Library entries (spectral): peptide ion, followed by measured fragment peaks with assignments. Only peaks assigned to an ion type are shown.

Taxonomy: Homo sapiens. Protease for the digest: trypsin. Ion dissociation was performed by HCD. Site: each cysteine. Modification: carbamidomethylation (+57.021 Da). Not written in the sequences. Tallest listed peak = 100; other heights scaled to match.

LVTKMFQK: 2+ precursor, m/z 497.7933
120.080	5	F immonium
129.103	29	y1-H2O
130.087	11	y1-NH3
147.113	18	y1
185.165	85	a2
213.160	28	b2
230.151	12	int TK
257.161	7	y2-H2O
258.145	12	y2-NH3
275.172	10	y2
391.716	29	y6^2
422.240	14	y3
441.250	12	y7^2
488.791	7	precursor-H2O^2
553.280	25	y4
681.376	15	y5
782.425	100	y6
881.493	13	y7
Confidence in the match: firm